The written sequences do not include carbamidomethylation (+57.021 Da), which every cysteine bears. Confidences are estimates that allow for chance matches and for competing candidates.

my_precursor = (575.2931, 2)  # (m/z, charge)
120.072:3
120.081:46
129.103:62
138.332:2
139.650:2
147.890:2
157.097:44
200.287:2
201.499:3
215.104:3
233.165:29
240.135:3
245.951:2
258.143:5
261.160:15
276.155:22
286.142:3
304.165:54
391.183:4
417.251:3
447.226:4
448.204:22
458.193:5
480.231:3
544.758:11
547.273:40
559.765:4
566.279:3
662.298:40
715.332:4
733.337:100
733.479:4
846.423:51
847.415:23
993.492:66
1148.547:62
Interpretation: [+43.0058]-IFIADVGDEK
Certainty: 0.85
Alternative assignments: something unlisted 0.15
Mods: carbamylation on the N-terminus
Formula: C51H80N12O18
Mass error: +0.3 ppm
Bonds covered: 8 of 9
Protein: Saccharopine dehydrogenase-like oxidoreductase (LOC113496382, A0A7E5VSQ4)
Protein's organism: Trichoplusia ni
Residues the ladder does not order: E9-K10
Labelled peaks: 120.08: immonium F, 129.10: a(1)+, 157.10: b(1)+, 215.10: internal DV, 233.17: internal FI-CO, 258.14: y(2)-H2O+, 261.16: internal FI, 276.16: y(2)+, 286.14: internal ADV, 304.17: b(2)+, 391.18: y(3)+, 417.25: b(3)+, 447.23: internal FIAD, 448.20: y(4)+, 547.27: y(5)+, 662.30: y(6)+, 715.33: y(7)-H2O+, 733.34: y(7)+, 846.42: y(8)+, 993.49: y(9)+

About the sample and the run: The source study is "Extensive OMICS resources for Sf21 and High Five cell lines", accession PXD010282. Species listed for the study: Spodoptera frugiperda and Trichoplusia ni. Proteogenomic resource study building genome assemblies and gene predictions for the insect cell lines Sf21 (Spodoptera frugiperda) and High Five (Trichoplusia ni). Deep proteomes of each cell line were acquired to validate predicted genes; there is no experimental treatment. The sample: strain: High Five; material: cells; extract: tryptic peptides, high pH reversed-phase prefractionated; method: MaxQuant Andromeda peak list, HCD FTMS. Enzymatic digestion was performed using trypsin. Note that fragments of known charge are reported as if singly charged.